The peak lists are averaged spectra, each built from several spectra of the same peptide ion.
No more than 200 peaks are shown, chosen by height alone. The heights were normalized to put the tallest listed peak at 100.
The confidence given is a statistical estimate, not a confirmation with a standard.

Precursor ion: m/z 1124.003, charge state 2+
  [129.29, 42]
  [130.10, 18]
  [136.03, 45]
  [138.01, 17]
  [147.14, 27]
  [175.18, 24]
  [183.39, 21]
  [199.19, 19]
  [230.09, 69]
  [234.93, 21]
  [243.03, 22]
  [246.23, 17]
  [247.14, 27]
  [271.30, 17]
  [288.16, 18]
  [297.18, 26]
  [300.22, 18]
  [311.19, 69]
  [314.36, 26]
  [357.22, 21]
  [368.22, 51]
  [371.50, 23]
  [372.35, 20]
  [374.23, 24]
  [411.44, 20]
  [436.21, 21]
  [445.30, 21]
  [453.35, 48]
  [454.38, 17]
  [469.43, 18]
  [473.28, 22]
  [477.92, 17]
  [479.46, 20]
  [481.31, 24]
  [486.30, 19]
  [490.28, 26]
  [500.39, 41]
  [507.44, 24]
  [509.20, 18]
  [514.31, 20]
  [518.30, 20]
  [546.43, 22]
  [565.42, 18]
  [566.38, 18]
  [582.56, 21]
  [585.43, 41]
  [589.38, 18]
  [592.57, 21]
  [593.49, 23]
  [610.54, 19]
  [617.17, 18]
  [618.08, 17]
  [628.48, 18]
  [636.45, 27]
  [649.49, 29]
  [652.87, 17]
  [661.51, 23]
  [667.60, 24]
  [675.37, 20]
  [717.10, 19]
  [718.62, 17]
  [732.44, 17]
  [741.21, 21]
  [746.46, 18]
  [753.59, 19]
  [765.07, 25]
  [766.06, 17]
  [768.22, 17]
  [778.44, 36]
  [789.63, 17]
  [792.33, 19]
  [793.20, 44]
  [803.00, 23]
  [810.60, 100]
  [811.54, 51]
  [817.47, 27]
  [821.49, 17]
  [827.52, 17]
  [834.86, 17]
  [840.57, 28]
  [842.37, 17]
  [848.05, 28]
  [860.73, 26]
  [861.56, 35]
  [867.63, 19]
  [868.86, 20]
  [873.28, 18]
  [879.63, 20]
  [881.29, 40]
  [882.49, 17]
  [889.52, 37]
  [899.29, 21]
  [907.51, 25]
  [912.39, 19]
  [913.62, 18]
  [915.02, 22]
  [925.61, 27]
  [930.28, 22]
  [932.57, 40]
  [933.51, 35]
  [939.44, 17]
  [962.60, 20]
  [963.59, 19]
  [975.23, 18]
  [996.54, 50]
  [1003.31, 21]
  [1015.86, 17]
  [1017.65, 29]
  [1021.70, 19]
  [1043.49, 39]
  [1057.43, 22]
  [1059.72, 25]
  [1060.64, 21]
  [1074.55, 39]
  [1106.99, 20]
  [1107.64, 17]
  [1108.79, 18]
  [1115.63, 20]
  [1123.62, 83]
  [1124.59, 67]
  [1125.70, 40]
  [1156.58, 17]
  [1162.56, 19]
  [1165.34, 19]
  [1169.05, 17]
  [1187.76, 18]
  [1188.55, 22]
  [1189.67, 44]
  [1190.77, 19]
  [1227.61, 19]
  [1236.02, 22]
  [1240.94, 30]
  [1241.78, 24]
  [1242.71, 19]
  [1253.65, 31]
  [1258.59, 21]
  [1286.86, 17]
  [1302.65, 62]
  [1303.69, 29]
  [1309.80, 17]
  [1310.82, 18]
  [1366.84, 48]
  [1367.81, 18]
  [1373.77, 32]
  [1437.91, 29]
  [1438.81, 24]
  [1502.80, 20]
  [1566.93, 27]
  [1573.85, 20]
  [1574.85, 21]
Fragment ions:
129.29	y1-H2O+
147.14	y1+
311.19	b2+
368.22	b3+
374.23	y3+
445.30	y4+
453.35	a4+
481.31	b4+
649.49	y6+
778.44	y7+
792.33	b7-H2O+
810.60	b7+ or y15-H2O++
907.51	y8-H2O+
925.61	y8+
996.54	y9+
1253.65	y11+
1366.84	y12+
1367.81	y12+ isotope
1437.91	y13+
1438.81	y13+ isotope
1566.93	y14+
Leading candidate: YM[Oxidation]GLEAEALEQAM[Oxidation]EGM[Oxidation]ANLK 0.99
Chemical formula: C93H151N23O35S3
Monoisotopic mass: 2245.9905 Da
Cleavages seen: 14 of 19
Residues whose order the peaks leave open: Y1-M2, E5-A6, E10-Q11, G15-M16, N18-L19

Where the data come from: Sample origin: Zea mays. Ions fragmented via HCD. MS2 resolution: low (0.5 m/z tolerance).